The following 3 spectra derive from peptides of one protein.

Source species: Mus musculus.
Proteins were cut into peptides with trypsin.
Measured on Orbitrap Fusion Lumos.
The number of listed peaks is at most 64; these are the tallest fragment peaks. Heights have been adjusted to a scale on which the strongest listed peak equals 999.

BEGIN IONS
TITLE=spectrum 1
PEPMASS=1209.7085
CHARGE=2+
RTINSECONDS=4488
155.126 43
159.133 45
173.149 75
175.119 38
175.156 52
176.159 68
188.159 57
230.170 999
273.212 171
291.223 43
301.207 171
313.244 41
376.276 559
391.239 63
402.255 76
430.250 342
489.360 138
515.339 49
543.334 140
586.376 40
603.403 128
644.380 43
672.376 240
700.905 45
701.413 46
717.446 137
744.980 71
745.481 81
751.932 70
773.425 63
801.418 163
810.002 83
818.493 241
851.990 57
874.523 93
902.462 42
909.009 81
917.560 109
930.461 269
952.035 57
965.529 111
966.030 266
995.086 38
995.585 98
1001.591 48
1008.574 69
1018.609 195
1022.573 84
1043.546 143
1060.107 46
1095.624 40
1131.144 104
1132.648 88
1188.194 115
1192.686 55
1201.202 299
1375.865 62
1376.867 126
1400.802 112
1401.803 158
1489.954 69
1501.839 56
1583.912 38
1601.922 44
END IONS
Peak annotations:
376.276  y1
489.360  y2
603.403  y3
717.446  y4
818.493  y5
917.560  y6
1018.609  y7
1375.865  y8
744.980  y9(2+)
995.086  y13(2+)
301.207  b1
430.250  b2
543.334  b3
672.376  b4
801.418  b5
930.461  b6
1043.546  b7
1400.802  b8
700.905  b8(2+)
1501.839  b9
965.529  b13(2+)
586.376  y3-NH3
1001.591  y7-NH3
273.212  a1
402.255  a2
515.339  a3
644.380  a4
773.425  a5
902.462  a6
1201.202  p-NH3(2+)
230.170  cleaved tag
701.413  b8(2+) isotope
745.481  y9(2+) isotope
1401.803  b8 isotope
Candidate sequences:
  (+229.16)-AELEEELK(+229.16)TVTNNLK(+229.16) | 0.99

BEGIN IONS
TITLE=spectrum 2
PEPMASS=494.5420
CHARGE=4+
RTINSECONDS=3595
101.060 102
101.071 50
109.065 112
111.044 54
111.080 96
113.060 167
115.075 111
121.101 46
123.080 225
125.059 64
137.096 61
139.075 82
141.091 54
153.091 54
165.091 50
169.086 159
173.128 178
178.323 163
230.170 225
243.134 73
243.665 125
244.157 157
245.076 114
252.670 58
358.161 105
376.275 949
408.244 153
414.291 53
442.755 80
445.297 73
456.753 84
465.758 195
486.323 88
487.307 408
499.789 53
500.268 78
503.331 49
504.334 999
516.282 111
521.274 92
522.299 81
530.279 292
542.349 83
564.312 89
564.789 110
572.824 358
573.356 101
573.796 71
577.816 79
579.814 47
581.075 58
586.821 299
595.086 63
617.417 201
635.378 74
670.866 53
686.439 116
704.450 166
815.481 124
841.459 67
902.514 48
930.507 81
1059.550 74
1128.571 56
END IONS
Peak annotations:
376.275  y1
504.334  y2
252.670  y2(2+)
617.417  y3
704.450  y4
445.297  b2
573.356  b3
686.439  b4
815.481  b5
408.244  b5(2+)
930.507  b6
465.758  b6(2+)
1059.550  b7
530.279  b7(2+)
586.821  b8(2+)
486.323  y2-H2O
487.307  y2-NH3
244.157  y2-NH3(2+)
456.753  b6-H2O(2+)
521.274  b7-H2O(2+)
577.816  b8-H2O(2+)
670.866  b10-H2O(2+)
902.514  a6
243.134  internal LE
245.076  internal ED
358.161  internal LED
101.071  immonium Q
230.170  cleaved tag
Candidate sequences:
  SK(+229.16)QLEDELVSLQK(+229.16) | 0.99

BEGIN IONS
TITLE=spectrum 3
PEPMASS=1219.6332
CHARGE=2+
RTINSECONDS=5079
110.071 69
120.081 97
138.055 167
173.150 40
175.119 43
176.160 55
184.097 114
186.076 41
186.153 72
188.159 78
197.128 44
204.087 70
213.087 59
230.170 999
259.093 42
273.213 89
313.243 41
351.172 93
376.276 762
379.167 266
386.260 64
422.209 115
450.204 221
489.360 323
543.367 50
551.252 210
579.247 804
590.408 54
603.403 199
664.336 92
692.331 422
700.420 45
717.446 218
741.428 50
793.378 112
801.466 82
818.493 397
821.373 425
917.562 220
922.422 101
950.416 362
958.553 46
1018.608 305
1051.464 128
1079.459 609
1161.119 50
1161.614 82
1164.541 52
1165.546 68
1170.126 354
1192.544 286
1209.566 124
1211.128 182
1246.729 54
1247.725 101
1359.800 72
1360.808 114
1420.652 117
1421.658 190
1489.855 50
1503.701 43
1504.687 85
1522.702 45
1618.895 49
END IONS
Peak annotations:
376.276  y1
489.360  y2
603.403  y3
717.446  y4
818.493  y5
917.562  y6
1018.608  y7
1246.729  y8
1359.800  y9
379.167  b1
450.204  b2
579.247  b3
692.331  b4
821.373  b5
950.416  b6
1079.459  b7
1192.544  b8
1420.652  b9
700.420  y4-NH3
801.466  y5-NH3
1503.701  b10-H2O
1504.687  b10-NH3
351.172  a1
422.209  a2
551.252  a3
664.336  a4
793.378  a5
922.422  a6
1051.464  a7
1164.541  a8
1211.128  p-NH3(2+)
259.093  internal EE
230.170  cleaved tag
1165.546  a8 isotope
1360.808  y9 isotope
1421.658  b9 isotope
Candidate sequences:
  (+229.16)-C(+45.99)AELEEELK(+100.02)TVTNNLK(+229.16) | 0.90

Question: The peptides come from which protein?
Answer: Tropomyosin alpha-1 chain (Tpm1, P58771).

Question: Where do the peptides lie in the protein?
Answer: SKQLEDELVSLQK (36-48), CAELEEELKTVTNNLK (190-205), AELEEELKTVTNNLK (191-205).

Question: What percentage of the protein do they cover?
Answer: 29 of 284 residues (10%).